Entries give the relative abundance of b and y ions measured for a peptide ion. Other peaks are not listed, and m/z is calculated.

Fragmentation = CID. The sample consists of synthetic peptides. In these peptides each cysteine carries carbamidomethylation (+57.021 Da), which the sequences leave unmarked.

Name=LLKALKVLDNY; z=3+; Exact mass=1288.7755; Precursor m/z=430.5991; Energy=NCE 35
Mass;I(rel);annotation
182.081;70;y1
227.175;20;b2
411.151;40;y3
440.323;40;b8++
497.837;30;b9++
524.235;20;y4
532.311;40;y9++
539.392;30;b5
554.858;1000;b10++
$$$$

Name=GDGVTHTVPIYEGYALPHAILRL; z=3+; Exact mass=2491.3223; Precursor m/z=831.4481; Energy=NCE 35
Mass;I(rel);annotation
284.130;21;b6++
288.203;31;y2
293.208;21;y5++
329.146;10;b4
361.737;72;y6++
384.188;21;b8++
401.287;103;y3
410.264;227;y7++
430.193;10;b5
466.806;72;y8++
489.256;21;b10++
502.324;41;y9++
514.371;103;y4
567.252;82;b6
570.788;41;b11++
583.856;41;y10++
585.408;175;y5
612.367;103;y11++
635.309;52;b12++
663.820;134;b13++
668.300;103;b7
676.888;82;y12++
722.467;412;y6
745.352;113;b14++
758.420;175;y13++
767.368;546;b8
780.870;351;b15++
814.962;31;y14++
819.520;1000;y7
837.412;21;b16++
863.488;557;y15++
864.421;206;b9
885.938;52;b17++
913.022;278;y16++
932.604;320;y8
954.468;113;b18++
963.546;247;y17++
977.505;113;b10
989.987;82;b19++
1003.641;371;y9
1032.075;227;y18++
1046.529;124;b20++
1082.599;196;y19++
1103.071;72;b21++
1132.134;41;y20++
1140.568;62;b11
1160.644;21;y21++
1166.704;62;y10
1181.121;62;b22++
1218.158;31;y22++
1223.726;103;y11
1269.611;52;b12
1326.632;62;b13
1352.769;41;y12
1489.696;21;b14
1515.832;10;y13
1560.733;41;b15
1673.817;82;b16
1725.969;10;y15
$$$$

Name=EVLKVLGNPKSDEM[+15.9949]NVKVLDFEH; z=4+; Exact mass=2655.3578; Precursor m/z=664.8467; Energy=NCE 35
Mass;I(rel);annotation
229.118;78;b2
235.652;39;b4++
285.119;59;y2
341.729;78;b6++
342.202;59;b3
380.187;20;y6++
432.188;471;y3
444.235;98;y7++
470.297;59;b4
475.787;20;b9++
493.769;59;y8++
519.604;20;b14+++
526.908;20;y13+++
539.835;39;b10++
547.215;196;y4
550.790;20;y9++
557.619;78;b15+++
569.366;157;b5
583.351;59;b11++
590.642;59;b16+++
601.958;608;y15+++
624.308;157;y10++
633.340;118;b17+++
639.972;78;y16+++
640.864;118;b12++
666.363;59;b18+++
682.450;196;b6
688.829;274;y11++
704.057;216;b19+++
705.385;118;b13++
739.471;98;b7
742.400;647;b20+++
746.343;196;y12++
759.367;706;y6
772.395;667;y20+++
778.903;78;b14++
789.859;686;y13++
834.437;1000;b22+++
835.925;490;b15++
843.112;39;y22+++
853.514;412;b8
885.459;353;b16++
887.462;510;y7
902.433;216;y15++
949.506;177;b17++
950.567;98;b9
959.454;20;y16++
986.531;39;y8
987.965;59;y17++
999.040;118;b18++
1044.507;59;y18++
1055.583;78;b19++
1078.662;39;b10
1094.041;39;y19++
1100.573;20;y9
1113.096;39;b20++
1186.630;20;b21++
$$$$

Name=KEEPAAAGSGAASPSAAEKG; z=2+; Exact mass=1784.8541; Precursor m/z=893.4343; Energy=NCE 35
Mass;I(rel);annotation
258.145;20;b2
333.177;30;y3
387.187;170;b3
404.214;110;y4
520.754;20;b12++
545.262;40;y13++
555.277;270;b5
562.283;50;y6
564.270;20;b13++
612.796;40;b14++
626.314;280;b6
656.312;60;b15++
659.336;1000;y7
691.831;40;b16++
697.352;390;b7
700.344;190;y17++
727.350;240;b17++
746.368;480;y8
754.373;160;b8
764.866;140;y18++
791.871;220;b18++
817.405;220;y9
829.387;210;y19++
841.405;290;b9
855.918;120;b19++
945.464;360;y11
969.464;170;b11
1032.496;120;y12
1040.501;390;b12
1089.517;700;y13
1127.533;690;b13
1160.554;570;y14
1224.585;60;b14
1231.591;220;y15
1311.618;60;b15
1382.655;130;b16
1399.681;950;y17
1453.692;260;b17
1528.724;110;y18
1582.734;240;b18
1657.766;20;y19
$$$$

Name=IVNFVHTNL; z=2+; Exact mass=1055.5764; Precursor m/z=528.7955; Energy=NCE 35
Mass;I(rel);annotation
213.160;300;b2
246.145;10;y2
327.203;110;b3
347.193;30;y3
406.227;10;b7++
422.719;60;y7++
463.248;170;b8++
472.253;70;y8++
474.271;110;b4
484.251;150;y4
573.340;60;b5
583.320;200;y5
710.398;50;b6
730.388;160;y6
811.446;20;b7
844.431;1000;y7
925.489;50;b8
943.500;50;y8
$$$$

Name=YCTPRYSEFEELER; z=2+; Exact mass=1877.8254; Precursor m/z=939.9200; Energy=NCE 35
Mass;I(rel);annotation
304.162;33;y2
324.101;100;b2
417.246;467;y3
425.149;67;b3
529.224;67;b8++
546.288;667;y4
667.280;67;b10++
675.331;133;y5
678.303;200;b5
679.323;100;y10++
727.849;900;y11++
731.801;67;b11++
778.373;267;y12++
822.399;1000;y6
841.366;133;b6
858.388;167;y13++
928.398;100;b7
951.442;100;y7
1038.474;567;y8
1057.441;833;b8
1201.537;733;y9
1204.509;133;b9
1333.552;833;b10
1462.594;833;b11
1575.678;167;b12
1704.721;800;b13
$$$$

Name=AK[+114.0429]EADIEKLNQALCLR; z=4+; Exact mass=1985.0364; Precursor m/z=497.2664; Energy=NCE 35
Mass;I(rel);annotation
175.119;10;y1
224.620;30;y3++
281.163;100;y4++
288.203;50;y2
314.182;10;b2
315.148;40;b5++
316.681;30;y5++
371.690;120;b6++
380.710;10;y6++
409.551;20;b10+++
415.564;110;y10+++
436.211;50;b7++
437.732;30;y7++
443.225;180;b3
448.234;630;y3
452.237;820;b11+++
475.916;1000;b12+++
514.262;180;b4
515.280;10;y13+++
556.801;20;b9++
558.321;20;y9++
561.318;860;y4
566.954;30;b14+++
604.649;10;b15+++
613.822;160;b10++
622.843;320;y10++
629.289;110;b5
632.355;170;y5
639.007;10;y15+++
677.852;680;b11++
713.370;860;b12++
736.898;10;y12++
742.373;20;b6
769.912;50;b13++
871.416;10;b7
$$$$

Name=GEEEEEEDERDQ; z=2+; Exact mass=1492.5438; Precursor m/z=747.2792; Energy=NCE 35
Mass;I(rel);annotation
262.103;360;y2
316.114;170;b3
418.204;920;y3
445.157;180;b4
525.205;40;y8++
547.247;450;y4
574.199;280;b5
589.726;50;y9++
616.731;170;b10++
654.247;780;y10++
662.274;1000;y5
674.245;300;b11++
703.242;640;b6
$$$$

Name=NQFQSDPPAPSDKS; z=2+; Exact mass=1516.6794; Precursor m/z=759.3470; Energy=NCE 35
Mass;I(rel);annotation
234.145;20;y2
349.172;20;y3
436.204;20;y4
533.257;480;y5
604.294;40;y6
605.268;10;b5
638.296;10;y12++
701.346;1000;y7
702.326;290;y13++
706.826;110;b13++
720.295;30;b6
798.399;30;y8
817.348;760;b7
985.437;400;b9
1082.490;10;b10
1169.522;20;b11
1284.549;110;b12
$$$$

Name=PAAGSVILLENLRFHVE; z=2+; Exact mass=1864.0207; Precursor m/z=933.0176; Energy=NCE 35
Mass;I(rel);annotation
297.156;30;b4
384.188;90;y3
483.256;40;b6
531.256;70;y4
578.809;60;y9++
596.340;90;b7
667.893;20;b13++
687.357;160;y5
691.893;90;y11++
709.424;80;b8
741.427;20;y12++
784.943;20;y13++
800.441;100;y6
809.957;1000;b15++
813.454;70;y14++
822.508;70;b9
848.973;130;y15++
859.491;900;b16++
884.491;60;y16++
914.484;170;y7
951.551;40;b10
1043.527;340;y8
1065.594;30;b11
1156.611;330;y9
1178.678;50;b12
1269.695;310;y10
1334.779;200;b13
1382.779;190;y11
1481.848;150;y12
1568.880;10;y13
$$$$